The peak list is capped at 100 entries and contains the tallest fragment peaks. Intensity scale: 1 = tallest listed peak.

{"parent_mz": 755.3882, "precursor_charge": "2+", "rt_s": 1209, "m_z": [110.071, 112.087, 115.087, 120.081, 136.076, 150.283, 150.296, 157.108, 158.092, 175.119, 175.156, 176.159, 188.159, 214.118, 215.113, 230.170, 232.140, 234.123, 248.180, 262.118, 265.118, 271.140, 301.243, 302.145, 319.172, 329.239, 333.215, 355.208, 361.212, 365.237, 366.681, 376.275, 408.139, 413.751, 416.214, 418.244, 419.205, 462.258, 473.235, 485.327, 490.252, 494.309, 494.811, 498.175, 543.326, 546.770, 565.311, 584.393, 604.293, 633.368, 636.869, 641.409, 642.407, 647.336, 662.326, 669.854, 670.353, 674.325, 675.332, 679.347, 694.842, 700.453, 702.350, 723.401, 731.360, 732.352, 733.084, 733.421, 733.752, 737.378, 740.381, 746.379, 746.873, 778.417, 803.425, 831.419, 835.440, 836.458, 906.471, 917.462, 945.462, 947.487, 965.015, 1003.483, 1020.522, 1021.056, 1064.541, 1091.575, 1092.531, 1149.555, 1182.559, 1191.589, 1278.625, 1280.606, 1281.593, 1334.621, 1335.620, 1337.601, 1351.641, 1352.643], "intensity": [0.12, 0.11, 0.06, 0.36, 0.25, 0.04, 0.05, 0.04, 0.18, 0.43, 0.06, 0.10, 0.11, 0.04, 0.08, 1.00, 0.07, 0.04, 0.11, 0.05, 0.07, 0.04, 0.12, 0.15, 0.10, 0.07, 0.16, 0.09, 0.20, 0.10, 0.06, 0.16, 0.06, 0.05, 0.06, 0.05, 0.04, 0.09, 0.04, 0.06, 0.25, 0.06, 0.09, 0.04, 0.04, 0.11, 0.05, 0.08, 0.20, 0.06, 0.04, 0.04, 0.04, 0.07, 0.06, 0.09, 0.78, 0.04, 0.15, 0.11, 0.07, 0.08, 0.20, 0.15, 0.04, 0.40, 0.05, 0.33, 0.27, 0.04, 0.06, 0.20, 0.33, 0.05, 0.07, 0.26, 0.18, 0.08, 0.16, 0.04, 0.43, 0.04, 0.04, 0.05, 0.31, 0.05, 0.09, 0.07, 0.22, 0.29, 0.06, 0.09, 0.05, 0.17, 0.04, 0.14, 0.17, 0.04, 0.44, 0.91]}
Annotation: 175.119 is y1, 232.140 is y2, 319.172 is y3, 418.244 is y4, 565.311 is y5, 679.347 is y6, 778.417 is y7, 835.440 is y8, 906.471 is y9, 1020.522 is y10, 1149.555 is y11, 361.212 is b1, 490.252 is b2, 604.293 is b3, 675.332 is b4, 732.352 is b5, 831.419 is b6, 945.462 is b7, 1092.531 is b8, 1191.589 is b9, 1278.625 is b10, 157.108 is y1-H2O, 158.092 is y1-NH3, 215.113 is y2-NH3, 302.145 is y3-NH3, 662.326 is y6-NH3, 1003.483 is y10-NH3, 333.215 is a1, 462.258 is a2, 647.336 is a4, 803.425 is a6, 917.462 is a7, 1064.541 is a8, 746.379 is precursor-H2O^2, 746.873 is precursor-NH3^2, 214.118 is int. VN, 234.123 is int. NF-CO, 262.118 is int. NF, 271.140 is int. GVN, 112.087 is imm. R-NH3, 120.081 is imm. F, 230.170 is cleaved tag
Putative peptide: (+229.16)-MENAGVNFVSGR - 99%
Elemental formula: C61[13C]4H105N18[15N]O20S | Monoisotopic mass: 1508.7609 Da | Mass error: +0.7 ppm | Matched intensity: 51% | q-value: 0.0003 | Stretches of unproven order: none

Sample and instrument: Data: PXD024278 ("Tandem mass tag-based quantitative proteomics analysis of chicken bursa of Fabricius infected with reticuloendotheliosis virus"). The sample comes from Gallus gallus. Conditions of this sample: strain: specific-pathogen-free chicken; material: bursa of Fabricius; fraction: 5. Digestion enzyme: trypsin. Spectra were acquired by HCD fragmentation; the instrument was Q Exactive Plus.